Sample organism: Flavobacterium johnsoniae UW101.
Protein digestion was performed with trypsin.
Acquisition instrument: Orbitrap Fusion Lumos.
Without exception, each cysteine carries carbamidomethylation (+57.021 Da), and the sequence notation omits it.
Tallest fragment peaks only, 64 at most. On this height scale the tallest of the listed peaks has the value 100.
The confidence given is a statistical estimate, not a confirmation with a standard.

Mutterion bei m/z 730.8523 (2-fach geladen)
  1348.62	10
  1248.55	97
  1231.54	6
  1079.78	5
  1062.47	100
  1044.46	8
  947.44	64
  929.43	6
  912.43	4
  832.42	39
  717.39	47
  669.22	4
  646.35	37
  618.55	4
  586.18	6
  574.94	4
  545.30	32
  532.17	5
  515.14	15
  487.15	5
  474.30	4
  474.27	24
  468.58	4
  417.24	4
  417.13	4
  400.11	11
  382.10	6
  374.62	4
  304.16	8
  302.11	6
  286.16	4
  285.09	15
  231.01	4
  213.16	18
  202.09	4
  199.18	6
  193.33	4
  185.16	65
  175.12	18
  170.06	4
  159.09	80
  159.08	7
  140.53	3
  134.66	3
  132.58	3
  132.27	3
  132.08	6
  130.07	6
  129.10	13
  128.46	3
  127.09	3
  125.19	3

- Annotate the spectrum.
  159.09	immonium W
175.12	y1
185.16	a2
213.16	b2
286.16	int VW
302.11	int WD
304.16	y2
417.24	y3
474.27	y4
532.17	int WDDD
545.30	y5
646.35	y6
717.39	y7
832.42	y8
929.43	y9-18
947.44	y9
1044.46	b10
1062.47	y10
1248.55	y11

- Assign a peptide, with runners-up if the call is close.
  LVWDDDATAGIER (confidence 0.99)